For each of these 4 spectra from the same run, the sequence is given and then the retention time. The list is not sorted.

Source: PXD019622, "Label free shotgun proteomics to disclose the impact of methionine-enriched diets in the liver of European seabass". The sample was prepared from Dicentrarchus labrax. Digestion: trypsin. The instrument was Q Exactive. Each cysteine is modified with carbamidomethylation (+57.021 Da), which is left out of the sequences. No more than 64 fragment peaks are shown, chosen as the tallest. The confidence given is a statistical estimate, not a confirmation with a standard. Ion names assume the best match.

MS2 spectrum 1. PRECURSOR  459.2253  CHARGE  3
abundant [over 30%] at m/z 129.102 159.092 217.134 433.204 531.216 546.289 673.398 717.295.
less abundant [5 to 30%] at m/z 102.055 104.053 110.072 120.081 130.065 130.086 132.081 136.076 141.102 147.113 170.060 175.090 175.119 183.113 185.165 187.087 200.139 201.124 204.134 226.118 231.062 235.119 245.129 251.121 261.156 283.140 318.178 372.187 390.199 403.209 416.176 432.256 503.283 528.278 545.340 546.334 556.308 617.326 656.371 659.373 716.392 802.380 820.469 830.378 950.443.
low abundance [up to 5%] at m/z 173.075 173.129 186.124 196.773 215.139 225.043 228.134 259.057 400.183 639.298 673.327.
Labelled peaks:
* 147.113 = y1
* 261.156 = y2
* 318.178 = y3
* 433.204 = y4
* 546.289 = y5
* 659.373 = y6
* 531.216 = b5
* 717.295 = b6
* 830.378 = b7
* 129.102 = y1-H2O
* 130.086 = y1-NH3
* 416.176 = y4-NH3
* 802.380 = a7
* 400.183 = internal LN[Deamidated]GN
* 528.278 = internal DWIL
* 159.092 = Imm-W
Best candidate: RDGSDWILN[Deamidated]GNK
Probability correct: 99%
Also possible: -
Recorded at 56.8 min

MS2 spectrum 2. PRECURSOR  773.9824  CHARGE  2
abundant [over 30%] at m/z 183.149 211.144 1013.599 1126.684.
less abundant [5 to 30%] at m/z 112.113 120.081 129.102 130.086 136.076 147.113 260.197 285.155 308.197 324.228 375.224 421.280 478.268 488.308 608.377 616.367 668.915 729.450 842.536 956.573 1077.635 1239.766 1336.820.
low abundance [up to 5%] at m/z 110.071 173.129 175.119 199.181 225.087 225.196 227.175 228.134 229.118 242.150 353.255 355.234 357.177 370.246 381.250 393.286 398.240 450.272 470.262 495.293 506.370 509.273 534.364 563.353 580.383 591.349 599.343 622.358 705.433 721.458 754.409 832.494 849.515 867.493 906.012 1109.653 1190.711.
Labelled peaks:
* 147.113 = y1
* 260.197 = y2
* 375.224 = y3
* 488.308 = y4
* 616.367 = y5
* 729.450 = y6
* 842.536 = y7
* 956.573 = y8
* 1013.599 = y9
* 1126.684 = y10
* 1239.766 = y11
* 1336.820 = y12
* 668.915 = y12++
* 211.144 = b2
* 308.197 = b3
* 421.280 = b4
* 534.364 = b5
* 705.433 = b7
* 129.102 = y1-H2O
* 130.086 = y1-NH3
* 599.343 = y5-NH3
* 1109.653 = y10-NH3
* 183.149 = a2
* 393.286 = a4
* 506.370 = a5
* 199.181 = internal LL-CO
* 227.175 = internal LL
* 228.134 = internal NL
* 229.118 = internal LD
* 242.150 = internal LQ
* 285.155 = internal LGN
* 324.228 = internal LPL
* 355.234 = internal LLQ
* 357.177 = internal QLD
* 381.250 = internal PLLG
* 398.240 = internal LLGN
* 470.262 = internal LQLD
* 495.293 = internal PLLGN
* 608.377 = internal PLLGNL
Best candidate: PLPLLGNLLQLDLK
Probability correct: 99%
Also possible: -
Recorded at 146.9 min

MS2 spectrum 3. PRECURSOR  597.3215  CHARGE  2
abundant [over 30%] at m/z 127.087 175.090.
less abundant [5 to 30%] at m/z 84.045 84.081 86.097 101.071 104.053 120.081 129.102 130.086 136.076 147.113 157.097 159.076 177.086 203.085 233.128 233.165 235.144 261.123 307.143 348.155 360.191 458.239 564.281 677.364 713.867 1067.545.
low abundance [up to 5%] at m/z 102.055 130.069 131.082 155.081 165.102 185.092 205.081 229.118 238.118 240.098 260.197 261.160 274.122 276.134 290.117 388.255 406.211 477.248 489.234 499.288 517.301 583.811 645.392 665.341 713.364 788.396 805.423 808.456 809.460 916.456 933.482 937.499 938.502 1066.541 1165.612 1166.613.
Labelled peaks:
* 147.113 = y1
* 307.143 = y2
* 406.211 = y3
* 477.248 = y4
* 564.281 = y5
* 677.364 = y6
* 805.423 = y7
* 933.482 = y8
* 261.160 = b2
* 129.102 = y1-H2O
* 130.086 = y1-NH3
* 290.117 = y2-NH3
* 788.396 = y7-NH3
* 916.456 = y8-NH3
* 458.239 = y8-H2O++
* 233.165 = a2
* 84.045 = Imm-Q-NH3
* 84.081 = Imm-K-NH3
* 86.097 = Imm-L/I
* 101.071 = Imm-Q
* 120.081 = Imm-F
Best candidate: IFQQLSAVCK
Probability correct: 99%
Also possible: -
Recorded at 61.4 min

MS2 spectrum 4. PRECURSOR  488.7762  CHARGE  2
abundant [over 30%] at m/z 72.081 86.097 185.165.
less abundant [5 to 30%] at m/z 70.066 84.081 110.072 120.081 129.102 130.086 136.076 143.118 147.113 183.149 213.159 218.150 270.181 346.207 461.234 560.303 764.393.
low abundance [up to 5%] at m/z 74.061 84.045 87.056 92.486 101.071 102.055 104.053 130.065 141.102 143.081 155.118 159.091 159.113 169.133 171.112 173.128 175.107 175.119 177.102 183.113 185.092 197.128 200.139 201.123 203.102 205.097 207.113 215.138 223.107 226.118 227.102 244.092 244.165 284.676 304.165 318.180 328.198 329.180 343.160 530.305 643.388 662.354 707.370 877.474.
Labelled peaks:
* 147.113 = y1
* 218.150 = y2
* 346.207 = y3
* 461.234 = y4
* 560.303 = y5
* 707.370 = y6
* 764.393 = y7
* 877.474 = y8
* 213.159 = b2
* 270.181 = b3
* 129.102 = y1-H2O
* 130.086 = y1-NH3
* 200.139 = y2-H2O
* 201.123 = y2-NH3
* 328.198 = y3-H2O
* 329.180 = y3-NH3
* 185.165 = a2
* 143.118 = internal LG-CO
* 171.112 = internal LG
* 177.102 = internal GF-CO
* 205.097 = internal GF
* 244.092 = internal N[Deamidated]Q
* 304.165 = internal GFV
* 318.180 = internal LGF
* 343.160 = internal VN[Deamidated]Q
* 72.081 = Imm-V
* 84.045 = Imm-Q-NH3
* 84.081 = Imm-K-NH3
* 86.097 = Imm-L/I
* 101.071 = Imm-Q
* 120.081 = Imm-F
Best candidate: VLGFVN[Deamidated]QAK
Probability correct: 99%
Also possible: -
Recorded at 58.3 min